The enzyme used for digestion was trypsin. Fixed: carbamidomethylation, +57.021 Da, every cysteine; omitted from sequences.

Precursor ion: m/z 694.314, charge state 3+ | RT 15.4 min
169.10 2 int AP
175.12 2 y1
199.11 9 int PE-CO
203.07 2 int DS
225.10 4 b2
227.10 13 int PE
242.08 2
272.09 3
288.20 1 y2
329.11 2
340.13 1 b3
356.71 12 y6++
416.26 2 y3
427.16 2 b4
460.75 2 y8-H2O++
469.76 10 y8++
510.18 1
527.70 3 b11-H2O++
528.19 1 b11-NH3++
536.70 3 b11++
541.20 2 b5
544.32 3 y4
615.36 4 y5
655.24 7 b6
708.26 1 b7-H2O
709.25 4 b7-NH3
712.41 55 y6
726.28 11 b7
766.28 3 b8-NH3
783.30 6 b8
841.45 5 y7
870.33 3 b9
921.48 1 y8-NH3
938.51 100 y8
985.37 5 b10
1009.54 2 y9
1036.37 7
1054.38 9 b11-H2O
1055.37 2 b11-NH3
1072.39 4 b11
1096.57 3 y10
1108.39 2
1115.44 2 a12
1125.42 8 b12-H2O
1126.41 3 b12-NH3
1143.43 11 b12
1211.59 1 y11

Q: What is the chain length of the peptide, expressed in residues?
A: A total of 20 residues.

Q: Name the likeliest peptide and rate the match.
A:
* SHDSNNAGSDSAPEPAQQLR: 99%

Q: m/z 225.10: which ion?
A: m/z 225.10 is identified as b2, representing the first 2 residues (SH), charge 1+.

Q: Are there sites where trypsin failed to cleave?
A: None present.

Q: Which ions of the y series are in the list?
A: y1, y2, y3, y4, y5, y6, y7, y8, y9, y10 and y11.